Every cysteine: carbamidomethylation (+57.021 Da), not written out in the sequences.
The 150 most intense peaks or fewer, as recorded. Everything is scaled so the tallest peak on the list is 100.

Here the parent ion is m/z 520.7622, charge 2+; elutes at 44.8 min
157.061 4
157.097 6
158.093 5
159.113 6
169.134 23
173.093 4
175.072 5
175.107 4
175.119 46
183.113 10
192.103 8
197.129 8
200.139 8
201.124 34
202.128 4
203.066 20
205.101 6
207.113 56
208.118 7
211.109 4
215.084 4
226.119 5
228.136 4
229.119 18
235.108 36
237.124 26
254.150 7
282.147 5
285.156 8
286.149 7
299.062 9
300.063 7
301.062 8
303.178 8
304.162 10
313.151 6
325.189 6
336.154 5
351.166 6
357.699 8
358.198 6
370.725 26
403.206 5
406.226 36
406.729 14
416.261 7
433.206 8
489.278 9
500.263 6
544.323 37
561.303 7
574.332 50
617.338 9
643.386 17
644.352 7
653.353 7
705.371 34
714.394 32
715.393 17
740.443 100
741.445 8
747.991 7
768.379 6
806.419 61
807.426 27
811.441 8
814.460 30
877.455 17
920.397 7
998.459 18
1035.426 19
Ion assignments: y(7)+ (806.419), a(2)+ (207.113), y(5)+ (574.332), y(1)+ (175.119), b(2)+ (235.108), y(6)+ (705.371), y(7)+ M+1 (807.426), y(8)+ (877.455), y(2)+ (303.178), y(3)+ (416.261), y(2)-NH3+ (286.149), a(2)+ M+1 (208.118), y(1)-NH3+ (158.093), b(3)+ (336.154)
Peptide call: YATMSAIQR
Confidence in the match: 99%
Other contenders: n/a
Modified residues: none
Molecular formula: C44H73N13O14S
Monoisotopic mass: 1039.5121 Da
Backbone bonds with an ion: 7 of 8
Protein: Uncharacterized protein (THAPSDRAFT_25516, B8LDL8)
Position in protein: 238-246
Order not shown by the fragments: S5-A6

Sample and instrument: Log-phase biomass pooled from duplicate cultures; SDS/HEPES lysis, DTT/iodoacetamide, magnetic bead (SP3-like) cleanup, overnight trypsin digestion; reverse-phase LC-MS/MS on a Q Exactive, technical triplicate injections, spectral counting. Experimental condition: organism: Thalassiosira pseudonana; strain: CCMP1335; material: whole cells; treatment: cobalt added (no zinc); time: log phase; medium: EDTA-buffered trace metal seawater medium. Enzyme used for proteolysis: trypsin. Instrument used: Q Exactive.